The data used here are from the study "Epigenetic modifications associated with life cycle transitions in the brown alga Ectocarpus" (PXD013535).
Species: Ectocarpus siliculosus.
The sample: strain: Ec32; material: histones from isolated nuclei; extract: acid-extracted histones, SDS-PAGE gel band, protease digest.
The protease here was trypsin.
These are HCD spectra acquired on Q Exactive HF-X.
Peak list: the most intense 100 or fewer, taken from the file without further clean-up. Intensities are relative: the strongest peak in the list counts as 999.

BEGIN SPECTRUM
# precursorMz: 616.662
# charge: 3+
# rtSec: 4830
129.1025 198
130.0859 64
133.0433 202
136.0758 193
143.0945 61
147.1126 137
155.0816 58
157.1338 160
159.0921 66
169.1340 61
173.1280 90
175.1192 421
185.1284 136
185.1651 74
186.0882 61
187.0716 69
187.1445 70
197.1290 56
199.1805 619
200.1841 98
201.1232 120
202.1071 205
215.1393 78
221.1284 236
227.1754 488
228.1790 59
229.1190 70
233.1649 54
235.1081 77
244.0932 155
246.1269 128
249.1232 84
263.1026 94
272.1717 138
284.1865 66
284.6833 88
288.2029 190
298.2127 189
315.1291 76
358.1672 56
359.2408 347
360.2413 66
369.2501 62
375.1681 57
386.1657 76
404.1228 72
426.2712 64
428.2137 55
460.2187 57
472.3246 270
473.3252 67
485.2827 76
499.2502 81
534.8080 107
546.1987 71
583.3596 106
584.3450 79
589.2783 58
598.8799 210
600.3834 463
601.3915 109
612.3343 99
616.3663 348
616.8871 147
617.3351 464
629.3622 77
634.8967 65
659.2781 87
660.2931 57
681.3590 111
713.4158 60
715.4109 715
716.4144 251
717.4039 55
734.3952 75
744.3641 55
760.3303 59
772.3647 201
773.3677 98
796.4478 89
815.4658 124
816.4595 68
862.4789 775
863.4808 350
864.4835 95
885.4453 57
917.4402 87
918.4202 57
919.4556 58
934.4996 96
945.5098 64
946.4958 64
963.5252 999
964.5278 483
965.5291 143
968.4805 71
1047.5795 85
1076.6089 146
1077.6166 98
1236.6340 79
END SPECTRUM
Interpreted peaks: 175.1192 y(1) +R, 288.2029 y(2) +L, 359.2408 y(3) +A, 472.3246 y(4) +L, 600.3834 y(5) +Q, 715.4109 y(6) +D, 862.4789 y(7) +F, 963.5252 y(8) +T, 1076.6089 y(9) +I, 1236.6340 y(10) +C(+57.02), 227.1754 b(2) +IL, 298.2127 b(3) +A, 369.2501 b(4) +A, 426.2712 b(5) +G, 612.3343 b(7) +GE, 772.3647 b(8) +C(+57.02), 885.4453 b(9) +I, 583.3596 y(5)-NH3, 945.5098 y(8)-H2O, 946.4958 y(8)-NH3, 968.4805 b(10)-H2O, 199.1805 a(2), 157.1338 int. LA-CO, 185.1284 int. LA, 186.0882 int. AGG, 187.0716 int. GE, 187.1445 int. IT-CO, 197.1290 int. IT-H2O, 215.1393 int. IT, 221.1284 int. TF-CO, 235.1081 int. FD-CO, 244.0932 int. DQ, 249.1232 int. TF, 263.1026 int. FD, 315.1291 int. AGGE, 375.1681 int. C(+57.02)IT, 404.1228 int. GGEC(+57.02), 428.2137 int. DQLA, 133.0433 imm(C(cam)), 200.1841 a(2) isotope, 228.1790 b(2) isotope, 360.2413 y(3) isotope, 473.3252 y(4) isotope, 601.3915 y(5) isotope, 716.4144 y(6) isotope, 773.3677 b(8) isotope, 863.4808 y(7) isotope, 864.4835 y(7) 2nd isotope, 964.5278 y(8) isotope, 965.5291 y(8) 2nd isotope, 1077.6166 y(9) isotope
Proposed peptide: ILAAGGEC(+57.02)ITFDQLALR
Probability: 99%
Competing matches: none found
Modifications: carbamidomethylation on C8
Elemental formula: C81H134N22O25S
Calculated mass: 1846.9611 Da
Explained intensity: 67%
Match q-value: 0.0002
Organism: Ectocarpus siliculosus
Precursor neutral mass: 1846.964 Da
Order not shown by the fragments: G6-E7